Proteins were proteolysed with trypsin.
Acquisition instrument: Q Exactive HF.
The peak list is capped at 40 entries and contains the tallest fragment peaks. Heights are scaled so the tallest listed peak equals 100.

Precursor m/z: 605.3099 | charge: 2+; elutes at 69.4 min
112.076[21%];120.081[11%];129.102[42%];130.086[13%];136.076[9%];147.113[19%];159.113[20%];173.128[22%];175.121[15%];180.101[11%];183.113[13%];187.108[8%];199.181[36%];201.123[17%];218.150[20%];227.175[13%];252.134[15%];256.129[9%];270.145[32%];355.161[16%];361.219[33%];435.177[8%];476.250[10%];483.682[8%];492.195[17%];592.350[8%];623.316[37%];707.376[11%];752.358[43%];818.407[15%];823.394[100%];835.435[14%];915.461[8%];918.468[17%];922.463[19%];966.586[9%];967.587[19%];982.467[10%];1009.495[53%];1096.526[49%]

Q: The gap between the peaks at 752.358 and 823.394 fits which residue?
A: The spacing comes out at 71.036. That corresponds to alanine (A), residue mass 71.037.

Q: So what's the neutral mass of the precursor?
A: First m/z − 1.00728, then × 2: 1208.605 Da.

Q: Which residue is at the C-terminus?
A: Arginine, written R.

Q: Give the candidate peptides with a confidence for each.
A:
* ISSVAEFDSVR (99%)

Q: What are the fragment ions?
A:
| m/z | ion |
|---|---|
| 175.121 | y1 +R |
| 361.219 | y3 +SV |
| 476.250 | y4 +D |
| 623.316 | y5 +F |
| 752.358 | y6 +E |
| 823.394 | y7 +A |
| 922.463 | y8 +V |
| 1009.495 | y9 +S |
| 1096.526 | y10 +S |
| 201.123 | b2 +IS |
| 183.113 | b2-H2O |
| 270.145 | b3-H2O |
| 173.128 | a2 |
| 159.113 | internal SV-CO |
| 187.108 | internal SV |
| 120.081 | F immonium |

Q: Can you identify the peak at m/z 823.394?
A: m/z 823.394 is y7: the last 7 residues (AEFDSVR), charge 1+.

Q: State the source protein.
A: Cation diffusion facilitator family transporter (HCBAA847_2277, A0AAI8QHX6), residues 324 to 334 (shared; other genes: 1).

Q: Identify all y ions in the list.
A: y1, y3, y4, y5, y6, y7, y8, y9 and y10.